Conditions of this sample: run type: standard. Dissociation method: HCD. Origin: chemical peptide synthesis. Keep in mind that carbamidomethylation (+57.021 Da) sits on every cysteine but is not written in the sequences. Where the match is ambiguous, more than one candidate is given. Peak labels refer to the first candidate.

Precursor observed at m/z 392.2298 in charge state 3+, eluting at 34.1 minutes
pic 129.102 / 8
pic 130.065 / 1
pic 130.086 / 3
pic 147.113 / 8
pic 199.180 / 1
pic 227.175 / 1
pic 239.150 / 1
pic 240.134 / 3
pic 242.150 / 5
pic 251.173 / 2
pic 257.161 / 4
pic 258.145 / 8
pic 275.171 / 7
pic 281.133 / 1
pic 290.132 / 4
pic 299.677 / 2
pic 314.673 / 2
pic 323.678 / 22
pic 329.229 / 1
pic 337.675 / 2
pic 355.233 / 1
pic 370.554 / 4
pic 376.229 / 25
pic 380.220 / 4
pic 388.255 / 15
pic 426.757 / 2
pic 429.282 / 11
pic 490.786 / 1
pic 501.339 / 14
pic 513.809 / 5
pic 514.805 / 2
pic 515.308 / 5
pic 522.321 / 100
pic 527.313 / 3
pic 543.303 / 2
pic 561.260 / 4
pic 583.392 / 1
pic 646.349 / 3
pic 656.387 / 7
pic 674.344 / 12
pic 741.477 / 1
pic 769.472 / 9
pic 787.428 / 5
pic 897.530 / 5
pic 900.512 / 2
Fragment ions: 147.11 (y1 +K), 275.17 (y2 +Q), 388.26 (y3 +I), 501.34 (y4 +I), 251.17 (y4²⁺), 429.28 (y7²⁺ +RSI), 522.32 (y8²⁺ +W), 561.26 (b4), 281.13 (b4²⁺), 674.34 (b5 +I), 337.68 (b5²⁺), 787.43 (b6 +I), 900.51 (b7 +I), 129.10 (y1-H2O), 130.09 (y1-NH3), 257.16 (y2-H2O), 258.15 (y2-NH3), 513.81 (y8-NH3²⁺), 290.13 (a2), 646.35 (a5), 199.18 (int(II-CO)), 227.18 (int(II)), 242.15 (int(IQ)), 355.23 (int(IIQ)), 543.30 (int(WRSI))
ID: MWRSIIIQK, probability 99%
Mods: none; Precursor mass error: -1.4 ppm; Intensity explained: 70%; Bond coverage: 7 of 8; Precursor neutral mass: 1173.668 Da; Order not fixed by the main ion series: R3-S4